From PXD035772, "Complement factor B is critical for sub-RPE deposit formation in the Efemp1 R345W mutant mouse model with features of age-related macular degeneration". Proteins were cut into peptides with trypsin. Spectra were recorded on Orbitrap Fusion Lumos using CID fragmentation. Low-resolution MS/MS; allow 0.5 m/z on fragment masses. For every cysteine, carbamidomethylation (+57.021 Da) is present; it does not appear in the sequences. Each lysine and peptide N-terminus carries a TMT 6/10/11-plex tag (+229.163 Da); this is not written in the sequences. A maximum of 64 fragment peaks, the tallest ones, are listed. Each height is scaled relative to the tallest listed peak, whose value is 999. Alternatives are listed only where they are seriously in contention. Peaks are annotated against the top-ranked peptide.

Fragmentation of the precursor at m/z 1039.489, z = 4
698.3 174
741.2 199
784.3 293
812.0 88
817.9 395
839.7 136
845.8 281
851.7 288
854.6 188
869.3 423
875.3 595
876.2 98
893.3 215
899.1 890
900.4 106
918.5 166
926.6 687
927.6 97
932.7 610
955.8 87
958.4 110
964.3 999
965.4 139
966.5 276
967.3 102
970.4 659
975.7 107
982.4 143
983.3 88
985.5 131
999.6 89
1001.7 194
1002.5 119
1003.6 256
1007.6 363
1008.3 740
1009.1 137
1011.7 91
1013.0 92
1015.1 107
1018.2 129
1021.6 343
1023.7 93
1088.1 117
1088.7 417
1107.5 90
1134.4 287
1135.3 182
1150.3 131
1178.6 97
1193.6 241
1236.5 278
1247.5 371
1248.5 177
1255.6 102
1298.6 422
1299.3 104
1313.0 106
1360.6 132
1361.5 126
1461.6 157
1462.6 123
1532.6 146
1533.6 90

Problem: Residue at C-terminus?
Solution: Aspartate, symbol D.

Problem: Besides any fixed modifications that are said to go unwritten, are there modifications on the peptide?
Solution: No reportable modification.

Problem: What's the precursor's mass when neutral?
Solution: It comes to 4153.927 Da, via (m/z − 1.00728) × 4.

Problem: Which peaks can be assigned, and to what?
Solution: 893.3: y8, 1021.6: y9 +Q, 1134.4: y10 +L, 1247.5: y11 +L, 1360.6: y12 +L, 1461.6: y13 +T, 1532.6: y14 +A, 854.6: b12 2+, 918.5: b13 2+ +Q, 817.9: b18 3+, 899.1: b21 3+ +TAA, 932.7: b22 3+ +T, 970.4: b23 3+ +L, 1298.6: b32 3+, 1178.6: b8-NH3, 875.3: b20 3+ or y8-H2O, 1135.3: y10 isotope, 1248.5: y11 isotope, 1361.5: y12 isotope, 1462.6: y13 isotope, 1533.6: y14 isotope

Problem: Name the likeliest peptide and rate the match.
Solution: RAACEQLHQQQQQQQEETTAATLLLQGEEEGEED
Assignment confidence: 99%

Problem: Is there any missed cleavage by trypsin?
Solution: Missed after R1; count 1.

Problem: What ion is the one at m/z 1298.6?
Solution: Identity of m/z 1298.6: b32 3+ - the first 32 residues (RAACEQLHQQQQQQQEETTAATLLLQGEEEGE), charge 3+.